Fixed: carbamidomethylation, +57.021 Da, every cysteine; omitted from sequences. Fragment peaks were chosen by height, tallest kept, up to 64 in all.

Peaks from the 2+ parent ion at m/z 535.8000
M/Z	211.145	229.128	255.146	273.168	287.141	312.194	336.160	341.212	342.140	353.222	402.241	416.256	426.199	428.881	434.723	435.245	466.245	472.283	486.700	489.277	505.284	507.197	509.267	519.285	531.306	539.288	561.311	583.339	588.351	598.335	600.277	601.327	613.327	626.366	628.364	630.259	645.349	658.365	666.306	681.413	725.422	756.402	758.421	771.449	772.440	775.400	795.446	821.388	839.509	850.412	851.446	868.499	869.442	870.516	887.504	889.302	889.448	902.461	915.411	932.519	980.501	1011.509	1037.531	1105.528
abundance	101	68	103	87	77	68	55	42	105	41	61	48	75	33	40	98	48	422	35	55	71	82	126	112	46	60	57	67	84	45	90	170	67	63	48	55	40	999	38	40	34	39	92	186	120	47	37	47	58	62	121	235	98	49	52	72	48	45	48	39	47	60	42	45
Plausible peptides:
  TTPIWSIPR [0.98]
Explained intensity: 35%
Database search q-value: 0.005
Species: Mus musculus
Peak assignments: 472.283 y4, 658.365 y5 +W, 771.449 y6 +I, 868.499 y7 +P, 255.146 y2-NH3, 312.194 int(TPI)

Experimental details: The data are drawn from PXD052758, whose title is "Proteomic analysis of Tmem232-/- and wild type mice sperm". Source organism: Mus musculus. Sample details: material: sperm from caudal epididymis; time: 8 weeks old; multiplexed genotypes: Tmem232 knockout and wild type. Proteins were digested with trypsin. Spectra from timsTOF Pro. Charge deconvolution was applied to those fragments whose charge was readable.